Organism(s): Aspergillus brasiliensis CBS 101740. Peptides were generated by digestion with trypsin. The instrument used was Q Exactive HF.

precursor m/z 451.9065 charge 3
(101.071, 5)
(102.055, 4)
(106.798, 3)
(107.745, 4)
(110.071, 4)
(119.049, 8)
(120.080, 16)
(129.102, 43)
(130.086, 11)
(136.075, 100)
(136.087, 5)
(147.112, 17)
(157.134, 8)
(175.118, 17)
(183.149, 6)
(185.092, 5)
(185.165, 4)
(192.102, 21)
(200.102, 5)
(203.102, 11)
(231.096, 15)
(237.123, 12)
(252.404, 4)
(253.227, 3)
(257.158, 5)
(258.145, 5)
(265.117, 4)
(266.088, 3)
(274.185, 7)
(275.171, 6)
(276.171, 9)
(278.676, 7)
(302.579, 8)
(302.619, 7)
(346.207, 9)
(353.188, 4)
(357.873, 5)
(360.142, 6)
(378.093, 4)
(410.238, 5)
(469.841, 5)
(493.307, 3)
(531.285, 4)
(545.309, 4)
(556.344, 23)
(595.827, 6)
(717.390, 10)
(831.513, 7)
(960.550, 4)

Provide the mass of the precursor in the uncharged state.
The neutral mass is 1352.698 Da, from (m/z − 1.00728) × 3.

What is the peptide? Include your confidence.
YTEEFKPIAQK - secure, 99%

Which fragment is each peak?
136.075 is Imm-Y, 129.102 is y1-H2O, 556.344 is y5, 147.112 is y1, 120.080 is Imm-F, 231.096 is int. TE, 237.123 is a2, 203.102 is int. TE-CO, 130.086 is y1-NH3, 276.171 is int. FK, 346.207 is y3, 278.676 is y5 2+, 831.513 is y7, 595.827 is y10 2+, 360.142 is int. TEE, 275.171 is y2, 410.238 is int. PIAQ, 258.145 is y2-NH3, 257.158 is y2-H2O, 101.071 is Imm-Q, 200.102 is int. AQ, 102.055 is Imm-E, 265.117 is b2, 960.550 is y8, 545.309 is y9 2+

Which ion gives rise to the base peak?
The signal at m/z 136.075 corresponds to Imm-Y, namely the immonium ion of tyrosine.

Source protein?
Protein disulfide-isomerase (ASPBRDRAFT_191653, A0A1L9UUR7), residues 266 to 276.

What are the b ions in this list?
b2.